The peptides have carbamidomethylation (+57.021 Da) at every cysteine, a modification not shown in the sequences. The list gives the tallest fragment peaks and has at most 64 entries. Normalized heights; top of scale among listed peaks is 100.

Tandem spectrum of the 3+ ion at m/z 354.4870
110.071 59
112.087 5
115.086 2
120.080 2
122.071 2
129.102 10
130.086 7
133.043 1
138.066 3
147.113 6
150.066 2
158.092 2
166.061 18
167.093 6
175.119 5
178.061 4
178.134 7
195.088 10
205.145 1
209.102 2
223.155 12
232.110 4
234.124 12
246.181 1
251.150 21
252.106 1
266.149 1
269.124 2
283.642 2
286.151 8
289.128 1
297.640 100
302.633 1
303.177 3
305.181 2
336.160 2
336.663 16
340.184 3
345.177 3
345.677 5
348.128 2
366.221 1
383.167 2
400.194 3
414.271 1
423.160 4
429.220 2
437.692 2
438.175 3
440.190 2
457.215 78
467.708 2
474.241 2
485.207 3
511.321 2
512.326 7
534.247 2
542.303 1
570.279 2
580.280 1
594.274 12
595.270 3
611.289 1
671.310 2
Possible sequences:
1. MCVHNDGTK, probability 90%
Mods: only the fixed ones; Theoretical neutral mass: 1060.4430 Da; Share of listed intensity explained: 18%; Protein match: Volume-regulated anion channel subunit LRRC8C (Lrrc8c, Q8R502); Neutral mass: 1060.439 Da
Explained peaks: {"y1 +K": 147.113, "y3 +GT": 305.181, "y5 +ND": 534.247, "y6 +H": 671.310, "y6^2": 336.160, "y1-18": 129.102, "y1-17": 130.086, "imm(H)": 110.071, "imm(C(cam))": 133.043}

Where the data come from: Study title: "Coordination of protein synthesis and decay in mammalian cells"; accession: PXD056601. Sample: Mus musculus. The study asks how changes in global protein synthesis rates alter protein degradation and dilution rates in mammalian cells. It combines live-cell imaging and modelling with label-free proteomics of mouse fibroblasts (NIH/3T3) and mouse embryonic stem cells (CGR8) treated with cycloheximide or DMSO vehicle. The protease here was trypsin. Fragmentation was carried out by HCD, with Orbitrap Exploris 480 as the instrument.